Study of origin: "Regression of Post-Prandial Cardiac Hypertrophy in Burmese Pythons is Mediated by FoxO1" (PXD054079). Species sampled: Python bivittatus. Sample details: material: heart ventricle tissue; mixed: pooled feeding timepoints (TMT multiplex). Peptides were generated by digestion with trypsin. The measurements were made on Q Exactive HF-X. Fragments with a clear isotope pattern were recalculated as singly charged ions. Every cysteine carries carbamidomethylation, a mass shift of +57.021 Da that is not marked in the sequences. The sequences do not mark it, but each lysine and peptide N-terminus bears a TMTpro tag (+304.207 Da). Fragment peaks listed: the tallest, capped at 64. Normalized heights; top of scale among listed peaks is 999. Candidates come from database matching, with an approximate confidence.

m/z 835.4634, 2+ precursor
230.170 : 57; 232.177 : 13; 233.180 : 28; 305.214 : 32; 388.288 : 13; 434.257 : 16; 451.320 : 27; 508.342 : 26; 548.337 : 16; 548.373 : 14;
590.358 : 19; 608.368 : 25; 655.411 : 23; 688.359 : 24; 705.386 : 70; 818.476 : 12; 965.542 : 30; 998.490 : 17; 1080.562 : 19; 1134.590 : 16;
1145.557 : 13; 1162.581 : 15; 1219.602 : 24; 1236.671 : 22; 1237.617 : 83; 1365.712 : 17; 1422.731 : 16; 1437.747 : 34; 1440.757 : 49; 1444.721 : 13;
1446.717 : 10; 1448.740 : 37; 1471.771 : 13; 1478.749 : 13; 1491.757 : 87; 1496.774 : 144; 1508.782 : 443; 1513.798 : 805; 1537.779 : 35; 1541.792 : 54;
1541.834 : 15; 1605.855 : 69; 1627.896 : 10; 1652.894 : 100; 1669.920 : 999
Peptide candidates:
  ERDFYFGK: highly likely, 90%
Theoretical neutral mass: 1668.9121 Da | Bonds covered: 7 of 7 | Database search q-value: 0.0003 | Observed mass: 1668.912 Da | Order not shown by the fragments: none
Assignments:
305.214 whole tag
434.257 b1
451.320 y1
508.342 y2
590.358 b2
655.411 y3
688.359 b3-NH3
705.386 b3
818.476 y4
965.542 y5
998.490 b5-NH3
1080.562 y6
1134.590 a6
1145.557 b6-NH3
1162.581 b6
1219.602 b7
1236.671 y7
1669.920 precursor